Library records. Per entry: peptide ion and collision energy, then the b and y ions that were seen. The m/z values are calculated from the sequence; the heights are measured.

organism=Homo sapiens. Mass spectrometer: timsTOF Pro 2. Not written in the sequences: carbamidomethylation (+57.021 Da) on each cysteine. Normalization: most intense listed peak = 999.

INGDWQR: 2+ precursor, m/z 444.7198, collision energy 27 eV
228.134 288 b2+
303.178 312 y2+
489.257 672 y3+
586.262 447 b5+
604.284 183 y4+
661.305 797 y5+
775.348 999 y6+

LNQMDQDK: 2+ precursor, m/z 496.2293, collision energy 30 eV
356.193 586 b3+
390.198 442 y3+
487.233 861 b4+
505.225 956 y4+
636.266 999 y5+
764.324 391 y6+
845.346 282 b7+
878.367 630 y7+

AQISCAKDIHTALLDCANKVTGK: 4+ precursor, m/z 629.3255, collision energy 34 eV
305.182 999 y3+
404.250 773 y4+
439.232 886 y8++
532.345 500 y5+
560.250 481 b5+
562.779 980 b10++
609.829 707 y11++
613.303 575 b11++
645.348 773 y12++
646.388 537 y6+
648.822 999 b12++
695.872 292 y13++
717.425 443 y7+
761.906 519 b14++
764.401 811 y14++
874.409 763 b8+
877.456 650 y8+
878.457 961 y16++
978.023 933 y18++
987.493 914 b9+
992.483 509 y9+
1105.556 217 b20++
1105.567 434 y10+
1218.651 547 y11+
1289.688 254 y12+

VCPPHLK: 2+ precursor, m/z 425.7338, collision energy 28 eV
260.106 153 b2+
260.197 526 y2+
397.256 309 y3+
494.309 374 y4+
591.361 999 y5+
704.355 286 b6+
751.392 214 y6+

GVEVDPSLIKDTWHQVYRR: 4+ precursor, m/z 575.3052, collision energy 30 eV
286.140 347 b3+
573.302 475 y8++
593.352 383 y4+
630.815 531 y9++
694.863 999 y10++
751.405 737 y11++
807.947 680 y12++
858.469 531 y6+
899.989 978 y14++
957.503 858 y15++

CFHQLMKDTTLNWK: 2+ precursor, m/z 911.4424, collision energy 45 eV
333.192 666 y2+
445.165 405 b3+
573.224 999 b4+
686.308 900 b5+
762.414 585 y6+
817.348 621 b6+
877.441 288 y7+
945.443 585 b7+
1005.536 729 y8+
1060.470 504 b8+
1136.577 522 y9+
1161.518 342 b9+
1249.661 288 y10+
1375.650 378 b11+
1377.719 180 y11+
1489.693 522 b12+

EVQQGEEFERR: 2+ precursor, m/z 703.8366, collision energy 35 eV
485.235 951 b4+
542.257 999 b5+
607.331 660 y4+
736.374 935 y5+
922.438 919 y7+
1076.453 983 b9+
1178.555 790 y9+
1232.554 338 b10+

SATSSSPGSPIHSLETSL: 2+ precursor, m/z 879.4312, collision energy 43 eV
260.124 697 b3+
320.182 791 y3+
347.156 624 b4+
434.188 999 b5+
449.224 937 y4+
521.220 770 b6+
675.294 687 b8+
762.326 468 b9+
786.399 687 y7+
899.483 406 y8+
972.463 624 b11+
996.536 708 y9+
1083.568 427 y10+
1109.522 406 b12+
1140.589 385 y11+
1237.642 780 y12+
1309.638 749 b14+
1324.674 229 y13+
1411.706 583 y14+
1438.681 94 b15+
1498.738 94 y15+